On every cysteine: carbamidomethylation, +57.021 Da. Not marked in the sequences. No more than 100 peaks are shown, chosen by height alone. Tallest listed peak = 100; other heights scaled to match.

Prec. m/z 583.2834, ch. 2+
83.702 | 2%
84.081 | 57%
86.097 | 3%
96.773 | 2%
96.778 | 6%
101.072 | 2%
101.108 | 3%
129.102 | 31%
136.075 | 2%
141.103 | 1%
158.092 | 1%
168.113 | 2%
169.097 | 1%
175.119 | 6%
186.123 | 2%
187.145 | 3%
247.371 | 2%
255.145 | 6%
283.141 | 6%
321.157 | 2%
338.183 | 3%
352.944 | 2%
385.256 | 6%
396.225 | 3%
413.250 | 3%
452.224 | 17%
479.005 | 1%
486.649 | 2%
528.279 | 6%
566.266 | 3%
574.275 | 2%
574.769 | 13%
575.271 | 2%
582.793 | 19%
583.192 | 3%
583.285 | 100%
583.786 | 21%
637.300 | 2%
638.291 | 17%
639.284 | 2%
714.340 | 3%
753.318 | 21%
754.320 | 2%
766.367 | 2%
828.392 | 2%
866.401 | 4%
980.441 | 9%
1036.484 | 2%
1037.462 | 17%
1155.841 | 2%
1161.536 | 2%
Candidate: KGNLDAN(deam)NYR
Confidence: 90%
Modified residues: deamidation on N7; Monoisotopic mass: 1164.5524 Da; Share of listed intensity explained: 78%; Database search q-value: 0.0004; Measured neutral mass: 1164.552 Da; Order taken from the database: A6-N7
Peaks accounted for: imm. K-NH3 at 84.081, imm. L/I at 86.097, a1 at 101.108, imm. Y at 136.075, y1-NH3 at 158.092, b2-H2O at 168.113, b2-NH3 at 169.097, y1 at 175.119, b2 at 186.123, b3-NH3 at 283.141, y2-NH3 at 321.157, y2 at 338.183, a4 at 385.256, b4-NH3 at 396.225, b4 at 413.250, y3 at 452.224, b5 at 528.279, precursor-H2O++ at 574.275, precursor-NH3++ at 574.769, precursor-NH3++ M+1 at 575.271, precursor++ at 583.285, precursor++ M+1 at 583.786, y5 at 638.291, b7 at 714.340, y6 at 753.318, y6 M+1 at 754.320, b8 at 828.392, y7 at 866.401, y8 at 980.441, y9 at 1037.462

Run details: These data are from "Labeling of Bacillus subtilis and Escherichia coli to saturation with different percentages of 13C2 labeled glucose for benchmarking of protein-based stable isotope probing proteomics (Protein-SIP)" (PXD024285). Organisms in this study: Escherichia coli and Bacillus subtilis subsp. subtilis 6051-HGW. Experimental condition: strain: K12; material: cells; medium: M9 minimal medium with glucose; treatment: glucose-2-13C labeling; dose: 0% 13C2 glucose (natural abundance). The protease used was trypsin. Acquisition details: instrument Q Exactive Plus, fragmentation HCD.